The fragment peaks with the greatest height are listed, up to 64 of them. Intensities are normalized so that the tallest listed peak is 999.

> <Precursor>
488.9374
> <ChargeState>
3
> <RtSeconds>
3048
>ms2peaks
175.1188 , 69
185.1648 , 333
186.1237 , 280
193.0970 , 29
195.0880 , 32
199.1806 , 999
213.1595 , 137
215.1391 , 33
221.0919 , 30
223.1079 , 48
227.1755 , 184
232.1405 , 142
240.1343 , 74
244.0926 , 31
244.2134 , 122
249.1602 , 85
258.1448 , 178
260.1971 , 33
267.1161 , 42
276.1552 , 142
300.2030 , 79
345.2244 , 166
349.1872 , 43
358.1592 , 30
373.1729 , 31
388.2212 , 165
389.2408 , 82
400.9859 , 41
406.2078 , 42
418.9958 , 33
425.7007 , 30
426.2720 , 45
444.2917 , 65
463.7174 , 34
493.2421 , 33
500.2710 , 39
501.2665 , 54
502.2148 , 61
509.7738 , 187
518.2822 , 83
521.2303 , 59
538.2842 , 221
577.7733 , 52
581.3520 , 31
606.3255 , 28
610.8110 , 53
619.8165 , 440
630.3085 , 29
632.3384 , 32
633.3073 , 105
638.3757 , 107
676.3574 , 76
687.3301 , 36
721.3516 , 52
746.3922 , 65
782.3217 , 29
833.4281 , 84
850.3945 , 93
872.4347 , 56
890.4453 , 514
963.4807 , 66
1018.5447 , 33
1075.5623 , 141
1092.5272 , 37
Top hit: LIYGKGSLDEIEK (confidence 0.99)
PTMs: none
Theoretical neutral mass: 1463.7872 Da
Fragment annotation: 186.1237 (internal GK) | 193.0970 (internal YG-CO) | 199.1806 (a2) | 221.0919 (internal YG) | 227.1755 (b2) | 258.1448 (y2-H2O) | 276.1552 (y2) | 349.1872 (internal YGK) | 358.1592 (internal LDE) | 373.1729 (internal GSLD) | 389.2408 (y3) | 406.2078 (internal YGKG) | 500.2710 (y4-H2O) | 509.7738 (y9(2+)) | 518.2822 (y4) | 538.2842 (y10(2+)) | 610.8110 (y11-H2O(2+)) | 619.8165 (y11(2+)) | 633.3073 (y5) | 676.3574 (y12(2+)) | 746.3922 (y6) | 833.4281 (y7) | 872.4347 (y8-H2O) | 890.4453 (y8) | 1018.5447 (y9) | 1075.5623 (y10)

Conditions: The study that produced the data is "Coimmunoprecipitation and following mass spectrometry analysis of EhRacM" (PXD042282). The sample comes from Entamoeba histolytica HM-1:IMSS. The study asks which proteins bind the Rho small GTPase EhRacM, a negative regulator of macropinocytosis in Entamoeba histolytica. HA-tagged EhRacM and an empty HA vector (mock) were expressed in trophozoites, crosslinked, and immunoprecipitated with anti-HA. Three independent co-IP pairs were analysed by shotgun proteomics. Experimental condition: strain: HM-1:IMSS; material: trophozoites; genotype: empty vector (pEhEx-HA mock); treatment: DSP crosslinking; medium: BIS medium; extract: anti-HA co-immunoprecipitation eluate. Digest: trypsin. Instrument of acquisition: Orbitrap Fusion Lumos.